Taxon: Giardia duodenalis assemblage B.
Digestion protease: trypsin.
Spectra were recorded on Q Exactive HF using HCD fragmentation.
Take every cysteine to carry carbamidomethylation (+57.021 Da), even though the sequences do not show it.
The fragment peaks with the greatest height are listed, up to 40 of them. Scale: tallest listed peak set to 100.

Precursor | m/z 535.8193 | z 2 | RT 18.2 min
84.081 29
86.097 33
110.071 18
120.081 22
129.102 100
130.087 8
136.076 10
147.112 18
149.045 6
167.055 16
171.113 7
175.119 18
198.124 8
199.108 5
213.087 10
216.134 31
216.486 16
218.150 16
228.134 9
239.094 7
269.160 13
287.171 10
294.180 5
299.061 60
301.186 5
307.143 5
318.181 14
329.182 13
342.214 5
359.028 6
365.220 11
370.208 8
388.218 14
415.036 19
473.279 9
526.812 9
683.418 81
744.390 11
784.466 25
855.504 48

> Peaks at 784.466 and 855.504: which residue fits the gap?
A residue mass of 71.037, that of alanine (A), matches the observed gap of 71.038.

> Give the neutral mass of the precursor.
1069.624 Da. Working: subtract the proton mass 1.00728 from the m/z, then multiply by 2.

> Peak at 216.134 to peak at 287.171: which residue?
Gap of 71.037 observed, consistent with residue mass 71.037 for alanine (A).

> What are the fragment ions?
- 175.119: y1 +R
- 473.279: y5
- 683.418: y7 +PL
- 342.214: y7^2+
- 784.466: y8 +T
- 855.504: y9 +A
- 216.134: b2 +SK
- 287.171: b3 +A
- 388.218: b4 +T
- 198.124: b2-H2O
- 199.108: b2-NH3
- 269.160: b3-H2O
- 370.208: b4-H2O
- 526.812: prec-H2O^2+
- 171.113: int(LG)
- 228.134: int(GAV)
- 301.186: int(KAT)
- 84.081: immonium K-NH3
- 86.097: immonium L/I

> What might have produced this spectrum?
SKATPLGAVAR
Certainty: 99%

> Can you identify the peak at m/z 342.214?
The peak at m/z 342.214 comes from y7^2+, that is, the last 7 residues (PLGAVAR), charge 2+.

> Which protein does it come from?
Pyruvate dehydrogenase (Ferredoxin/flavodoxin-dependent) (QR46_1014, A0A132NY12), residues 1036 to 1046.

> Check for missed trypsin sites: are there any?
The enzyme failed to cut after K2, giving a count of 1.